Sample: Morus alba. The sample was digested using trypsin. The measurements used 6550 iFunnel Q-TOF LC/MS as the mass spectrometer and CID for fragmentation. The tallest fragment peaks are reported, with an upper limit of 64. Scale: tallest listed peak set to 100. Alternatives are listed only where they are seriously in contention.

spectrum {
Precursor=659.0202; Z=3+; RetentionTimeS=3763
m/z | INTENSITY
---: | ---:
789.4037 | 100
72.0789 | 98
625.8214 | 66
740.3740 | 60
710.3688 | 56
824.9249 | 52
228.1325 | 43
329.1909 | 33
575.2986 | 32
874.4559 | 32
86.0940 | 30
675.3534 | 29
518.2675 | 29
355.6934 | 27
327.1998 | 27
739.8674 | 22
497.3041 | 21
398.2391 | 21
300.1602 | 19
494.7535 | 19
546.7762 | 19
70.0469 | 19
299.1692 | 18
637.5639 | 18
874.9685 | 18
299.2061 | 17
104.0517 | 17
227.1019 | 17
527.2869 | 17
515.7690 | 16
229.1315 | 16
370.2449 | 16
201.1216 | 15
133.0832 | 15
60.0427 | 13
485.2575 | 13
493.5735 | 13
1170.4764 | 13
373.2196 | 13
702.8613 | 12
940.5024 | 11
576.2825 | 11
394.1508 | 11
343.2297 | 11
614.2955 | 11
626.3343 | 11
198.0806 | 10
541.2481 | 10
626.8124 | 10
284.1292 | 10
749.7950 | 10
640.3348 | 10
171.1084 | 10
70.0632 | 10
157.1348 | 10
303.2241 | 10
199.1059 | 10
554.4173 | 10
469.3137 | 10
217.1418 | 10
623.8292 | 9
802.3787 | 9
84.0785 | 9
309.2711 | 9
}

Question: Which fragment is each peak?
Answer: [(329.1909, "y3"), (710.3688, "y6"), (355.6934, "y6^2"), (518.2675, "y9^2"), (546.7762, "y10^2"), (575.2986, "y11^2"), (625.8214, "y12^2"), (675.3534, "y13^2"), (739.8674, "y14^2"), (789.4037, "y15^2"), (824.9249, "y16^2"), (874.4559, "y17^2"), (228.1325, "b3"), (327.1998, "b4"), (398.2391, "b5"), (497.3041, "b6"), (940.5024, "b11"), (299.2061, "a4"), (370.2449, "a5"), (469.3137, "a6"), (199.1059, "int(PE-CO)"), (201.1216, "int(VT)"), (227.1019, "int(PE)"), (70.0632, "immonium P"), (72.0789, "immonium V")]

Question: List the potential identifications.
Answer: AGVVAVEVTGGPEVPFHPGR
Probability: 99%
Could also be: none in contention

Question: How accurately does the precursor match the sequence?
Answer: Using the theoretical m/z of 659.0180, one obtains an error of +3.3 ppm.

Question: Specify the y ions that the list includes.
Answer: y3, y6, y9, y10, y11, y12, y13, y14, y15, y16 and y17.

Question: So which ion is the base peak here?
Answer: The ion y15^2 gives the peak at m/z 789.4037; it corresponds to the last 15 residues (VEVTGGPEVPFHPGR), charge 2+.

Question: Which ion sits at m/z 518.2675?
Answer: m/z 518.2675 = y9^2; the last 9 residues (PEVPFHPGR), charge 2+.